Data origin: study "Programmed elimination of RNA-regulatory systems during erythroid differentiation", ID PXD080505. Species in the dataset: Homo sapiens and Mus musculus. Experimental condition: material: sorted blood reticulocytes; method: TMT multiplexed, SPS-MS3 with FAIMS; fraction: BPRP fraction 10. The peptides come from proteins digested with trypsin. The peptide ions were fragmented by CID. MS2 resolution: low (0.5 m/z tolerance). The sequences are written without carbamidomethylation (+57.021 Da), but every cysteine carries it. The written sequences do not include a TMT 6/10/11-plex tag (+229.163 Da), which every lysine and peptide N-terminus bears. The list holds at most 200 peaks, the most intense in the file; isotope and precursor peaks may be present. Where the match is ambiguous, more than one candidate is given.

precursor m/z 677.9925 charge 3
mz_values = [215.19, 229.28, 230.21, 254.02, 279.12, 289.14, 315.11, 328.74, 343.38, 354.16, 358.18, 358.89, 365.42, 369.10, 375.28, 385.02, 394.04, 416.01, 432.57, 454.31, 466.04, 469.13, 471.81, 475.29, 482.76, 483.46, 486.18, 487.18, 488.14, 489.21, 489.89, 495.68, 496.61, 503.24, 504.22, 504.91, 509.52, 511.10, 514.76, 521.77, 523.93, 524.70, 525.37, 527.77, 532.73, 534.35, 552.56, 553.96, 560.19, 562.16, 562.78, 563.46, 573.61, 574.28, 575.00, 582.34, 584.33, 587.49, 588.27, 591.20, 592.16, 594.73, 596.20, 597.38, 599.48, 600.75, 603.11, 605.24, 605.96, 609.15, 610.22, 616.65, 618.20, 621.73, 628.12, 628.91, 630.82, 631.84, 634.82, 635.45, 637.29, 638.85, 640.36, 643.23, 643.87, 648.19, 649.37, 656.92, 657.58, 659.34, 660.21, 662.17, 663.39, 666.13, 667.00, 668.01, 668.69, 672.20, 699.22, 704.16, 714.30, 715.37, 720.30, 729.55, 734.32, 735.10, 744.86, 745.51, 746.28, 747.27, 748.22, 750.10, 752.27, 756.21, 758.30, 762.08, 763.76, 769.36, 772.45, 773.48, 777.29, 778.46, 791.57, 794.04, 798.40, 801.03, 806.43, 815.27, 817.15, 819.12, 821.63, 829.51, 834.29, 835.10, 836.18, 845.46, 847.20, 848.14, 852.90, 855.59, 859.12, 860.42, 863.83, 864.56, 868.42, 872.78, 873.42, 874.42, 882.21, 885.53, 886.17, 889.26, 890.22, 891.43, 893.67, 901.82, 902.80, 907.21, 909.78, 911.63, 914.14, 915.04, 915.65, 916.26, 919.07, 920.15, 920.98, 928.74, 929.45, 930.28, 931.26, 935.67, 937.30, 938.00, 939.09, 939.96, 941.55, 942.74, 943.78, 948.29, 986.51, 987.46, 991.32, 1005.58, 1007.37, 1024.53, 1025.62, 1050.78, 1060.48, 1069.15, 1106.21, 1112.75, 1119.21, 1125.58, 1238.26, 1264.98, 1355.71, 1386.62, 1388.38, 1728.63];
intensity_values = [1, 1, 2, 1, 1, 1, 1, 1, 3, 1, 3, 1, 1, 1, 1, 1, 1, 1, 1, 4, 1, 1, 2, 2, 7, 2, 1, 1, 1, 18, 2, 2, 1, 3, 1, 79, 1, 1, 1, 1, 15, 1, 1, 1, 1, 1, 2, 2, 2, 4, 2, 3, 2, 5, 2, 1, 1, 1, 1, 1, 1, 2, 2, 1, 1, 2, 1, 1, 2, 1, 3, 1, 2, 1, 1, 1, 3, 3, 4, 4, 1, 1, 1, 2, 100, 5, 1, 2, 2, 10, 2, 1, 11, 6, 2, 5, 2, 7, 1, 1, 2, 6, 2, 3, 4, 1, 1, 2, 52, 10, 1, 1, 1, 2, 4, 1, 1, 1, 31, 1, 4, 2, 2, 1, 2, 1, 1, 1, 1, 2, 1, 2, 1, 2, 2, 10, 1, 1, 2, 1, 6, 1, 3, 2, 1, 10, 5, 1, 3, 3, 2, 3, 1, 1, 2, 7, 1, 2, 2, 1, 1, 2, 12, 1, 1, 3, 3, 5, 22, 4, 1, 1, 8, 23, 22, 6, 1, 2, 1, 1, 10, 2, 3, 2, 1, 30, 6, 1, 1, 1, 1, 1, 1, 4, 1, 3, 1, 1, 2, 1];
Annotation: none
Best match: unknown
Precursor neutral mass: 2030.956 Da